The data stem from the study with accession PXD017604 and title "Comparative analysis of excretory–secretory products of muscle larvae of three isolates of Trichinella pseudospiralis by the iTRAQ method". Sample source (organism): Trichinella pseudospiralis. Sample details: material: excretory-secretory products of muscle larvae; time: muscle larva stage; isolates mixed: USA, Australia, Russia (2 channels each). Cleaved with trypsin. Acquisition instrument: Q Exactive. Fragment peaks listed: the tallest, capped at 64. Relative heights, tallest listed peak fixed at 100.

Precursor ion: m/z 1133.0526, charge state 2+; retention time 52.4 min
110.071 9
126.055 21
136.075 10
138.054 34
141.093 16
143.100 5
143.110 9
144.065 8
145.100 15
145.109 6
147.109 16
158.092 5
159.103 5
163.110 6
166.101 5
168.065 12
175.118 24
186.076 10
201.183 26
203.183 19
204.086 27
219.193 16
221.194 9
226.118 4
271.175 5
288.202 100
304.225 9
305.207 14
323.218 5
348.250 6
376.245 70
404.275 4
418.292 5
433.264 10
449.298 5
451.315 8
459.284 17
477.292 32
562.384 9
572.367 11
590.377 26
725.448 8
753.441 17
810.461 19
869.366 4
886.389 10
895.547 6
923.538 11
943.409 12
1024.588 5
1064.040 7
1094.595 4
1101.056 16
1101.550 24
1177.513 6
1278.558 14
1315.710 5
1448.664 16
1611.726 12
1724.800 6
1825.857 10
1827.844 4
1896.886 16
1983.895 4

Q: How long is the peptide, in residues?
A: Its length is 18 residues.

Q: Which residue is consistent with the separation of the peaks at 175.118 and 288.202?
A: Here the gap is 113.084, a match for leucine or isoleucine (L/I) with its residue mass of 113.084.

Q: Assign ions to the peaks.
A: 288.20 = y2, 376.25 = b1, 477.29 = b2, 590.38 = b3, 175.12 = y1, 810.46 = b5, 753.44 = b4, 459.28 = b2-18, 1448.66 = y14-64, 1278.56 = y12-64, 1611.73 = y15-64, 943.41 = y9-64, 572.37 = b3-18, 923.54 = b6, 886.39 = y16-17^2, 1825.86 = y17-64, 136.08 = Imm-Y, 562.38 = a3, 725.45 = a4, 348.25 = a1, 1724.80 = y16-64, 895.55 = a6, 1024.59 = b7, 449.30 = a2, 271.18 = y2-17, 1315.71 = b10, 158.09 = y1-17

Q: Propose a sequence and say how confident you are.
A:
- [+304.2054]-ATLYGITSFGPPM[+15.9949]C[+45.9877]GDLR (confident)

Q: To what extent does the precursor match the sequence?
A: Calc. m/z 1133.0546, error -1.8 ppm.